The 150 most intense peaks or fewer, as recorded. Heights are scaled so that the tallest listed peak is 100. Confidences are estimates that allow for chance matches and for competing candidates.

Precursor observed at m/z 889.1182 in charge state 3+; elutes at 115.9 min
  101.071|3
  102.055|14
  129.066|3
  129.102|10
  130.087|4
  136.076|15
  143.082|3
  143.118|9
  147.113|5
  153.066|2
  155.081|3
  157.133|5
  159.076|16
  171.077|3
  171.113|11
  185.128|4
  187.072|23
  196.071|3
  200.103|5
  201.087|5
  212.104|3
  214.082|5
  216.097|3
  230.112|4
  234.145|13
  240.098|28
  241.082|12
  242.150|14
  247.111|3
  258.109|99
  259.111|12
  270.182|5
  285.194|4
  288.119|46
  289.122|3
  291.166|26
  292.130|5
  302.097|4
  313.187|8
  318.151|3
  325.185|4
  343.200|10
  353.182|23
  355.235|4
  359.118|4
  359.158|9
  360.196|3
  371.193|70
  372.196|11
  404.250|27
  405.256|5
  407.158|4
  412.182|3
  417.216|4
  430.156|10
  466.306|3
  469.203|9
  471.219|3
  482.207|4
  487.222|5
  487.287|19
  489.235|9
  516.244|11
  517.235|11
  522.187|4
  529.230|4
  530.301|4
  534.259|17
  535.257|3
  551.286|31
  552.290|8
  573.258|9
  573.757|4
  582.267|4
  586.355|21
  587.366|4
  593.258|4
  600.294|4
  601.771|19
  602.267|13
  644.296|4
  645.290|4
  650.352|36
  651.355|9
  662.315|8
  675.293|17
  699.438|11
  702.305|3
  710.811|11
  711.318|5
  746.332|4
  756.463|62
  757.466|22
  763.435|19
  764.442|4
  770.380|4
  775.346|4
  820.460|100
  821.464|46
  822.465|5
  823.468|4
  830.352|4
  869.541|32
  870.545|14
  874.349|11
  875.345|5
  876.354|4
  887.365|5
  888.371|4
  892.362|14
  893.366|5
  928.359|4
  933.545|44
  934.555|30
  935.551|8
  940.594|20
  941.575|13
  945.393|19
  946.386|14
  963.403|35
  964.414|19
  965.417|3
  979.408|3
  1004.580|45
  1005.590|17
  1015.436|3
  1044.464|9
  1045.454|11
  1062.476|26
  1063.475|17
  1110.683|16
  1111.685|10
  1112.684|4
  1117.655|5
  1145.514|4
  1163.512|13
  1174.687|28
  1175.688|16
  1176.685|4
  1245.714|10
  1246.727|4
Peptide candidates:
- [+42.0106]-TNLYQDDAVTGEAAGLALGLVM[+15.9949]LGSK (confidence 75%)
- other (confidence 25%)
Precursor neutral mass: 2664.333 Da
Fragment assignments: 101.071 Imm-Q, 102.055 Imm-E, 129.066 int AG, 129.102 y1-H2O, 130.087 y1-NH3, 136.076 Imm-Y, 143.082 int AA, 143.118 int AV-CO, 147.113 y1, 157.133 int LA-CO, 159.076 int TG, 171.113 int AV, 185.128 int LA, 187.072 int DA, 200.103 int AAG, 201.087 int EA, 230.112 a2, 234.145 y2, 240.098 b2-H2O, 241.082 b2-NH3, 242.150 int AGL, 247.111 int VM[+15.9949], 258.109 b2, 259.111 b2 13C, 270.182 int GLV, 288.119 int TGE, 289.122 int TGE 13C, 291.166 y3, 292.130 int YQ, 302.097 int DDA, 313.187 int AAGL, 343.200 a3, 353.182 b3-H2O, 355.235 int GLAL, 359.118 int QDD, 359.158 int TGEA, 360.196 int LVM[+15.9949], 371.193 b3, 372.196 b3 13C, 404.250 y4, 405.256 y4 13C, 407.158 int YQD, 417.216 int GLVM[+15.9949], 430.156 int QDDA, 487.287 y5-CH4SO, 516.244 b4-H2O, 534.259 b4, 535.257 b4 13C, 551.286 y5, 552.290 y5 13C, 586.355 y6-CH4SO, 645.290 b5-NH3, 650.352 y6, 651.355 y6 13C, 662.315 b5, 699.438 y7-CH4SO, 756.463 y8-CH4SO, 757.466 y8-CH4SO 13C, 763.435 y7, 764.442 y7 13C, 820.460 y8, 821.464 y8 13C, 822.465 y8 13C2, 823.468 y8 13C3, 869.541 y9-CH4SO, 870.545 y9-CH4SO 13C, 874.349 b7-H2O, 875.345 b7-H2O 13C, 876.354 b7-H2O 13C2, 892.362 b7, 893.366 b7 13C, 933.545 y9, 934.555 y9 13C, 935.551 y9 13C2, 945.393 b8-H2O, 963.403 b8, 964.414 b8 13C, 965.417 b8 13C2, 1004.580 y10, 1005.590 y10 13C, 1044.464 b9-H2O, 1045.454 b9-NH3, 1062.476 b9, 1063.475 b9 13C, 1110.683 y12-CH4SO, 1111.685 y12-CH4SO 13C, 1112.684 y12-CH4SO 13C2, 1117.655 y11, 1145.514 b10-H2O, 1163.512 b10, 1174.687 y12, 1175.688 y12 13C, 1176.685 y12 13C2, 1245.714 y13, 1246.727 y13 13C

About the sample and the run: The sample was prepared from Homo sapiens. Sample conditions: strain: HCT116; material: cells; genotype: PSMD6-EGFP-3xFLAG knock-in (homozygous); treatment: formaldehyde cross-linking 0.2%; extract: anti-FLAG pull-down, FLAG peptide elution. The protein sample was treated with trypsin for digestion. Instrument: Q Exactive, HCD.